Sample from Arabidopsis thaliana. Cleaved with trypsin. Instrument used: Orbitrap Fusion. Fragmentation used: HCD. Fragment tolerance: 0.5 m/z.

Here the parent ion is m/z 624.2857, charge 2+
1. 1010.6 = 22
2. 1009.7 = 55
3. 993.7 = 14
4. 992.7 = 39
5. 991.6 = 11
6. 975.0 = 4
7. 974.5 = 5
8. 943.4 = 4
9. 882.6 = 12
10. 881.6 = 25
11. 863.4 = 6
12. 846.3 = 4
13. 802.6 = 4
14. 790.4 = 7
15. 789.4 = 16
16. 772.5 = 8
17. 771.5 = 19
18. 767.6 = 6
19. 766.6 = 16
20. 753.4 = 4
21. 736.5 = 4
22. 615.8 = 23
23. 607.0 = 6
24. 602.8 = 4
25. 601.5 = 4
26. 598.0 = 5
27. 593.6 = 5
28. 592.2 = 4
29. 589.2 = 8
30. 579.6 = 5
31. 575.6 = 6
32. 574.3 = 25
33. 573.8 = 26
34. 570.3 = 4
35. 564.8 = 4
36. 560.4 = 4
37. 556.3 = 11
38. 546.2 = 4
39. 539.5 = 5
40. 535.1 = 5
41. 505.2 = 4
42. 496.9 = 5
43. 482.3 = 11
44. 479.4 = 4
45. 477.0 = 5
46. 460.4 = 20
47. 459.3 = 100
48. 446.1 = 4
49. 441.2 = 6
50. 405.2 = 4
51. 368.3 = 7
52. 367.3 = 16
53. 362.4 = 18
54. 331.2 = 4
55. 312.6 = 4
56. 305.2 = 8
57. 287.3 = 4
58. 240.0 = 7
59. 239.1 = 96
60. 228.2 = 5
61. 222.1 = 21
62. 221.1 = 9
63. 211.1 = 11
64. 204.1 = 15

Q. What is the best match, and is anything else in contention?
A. THQDGSYPGTGK, 99%

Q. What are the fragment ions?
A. 204.1 is y2, 211.1 is a2, 221.1 is b2-H2O, 239.1 is b2, 287.3 is y3-H2O, 305.2 is y3, 362.4 is y4, 367.3 is b3, 459.3 is y5, 460.4 is y5 iso1, 482.3 is b4, 539.5 is b5, 573.8 is y11 2+, 766.6 is y8, 767.6 is y8 iso1, 771.5 is b7-H2O, 789.4 is b7, 790.4 is b7 iso1, 881.6 is y9, 882.6 is y9 iso1, 943.4 is b9, 991.6 is y10-H2O, 1009.7 is y10, 1010.6 is y10 iso1

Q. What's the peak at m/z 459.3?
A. That's y5 at m/z 459.3, in other words the last 5 residues (PGTGK), charge 1+.

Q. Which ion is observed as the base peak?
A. m/z 459.3 corresponds to y5, i.e. the last 5 residues (PGTGK), charge 1+.

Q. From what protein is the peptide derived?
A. Histone deacetylase 14, chloroplastic (HDA14, Q941D6), residues 261 to 272 (not unique: other genes encoding it, 3).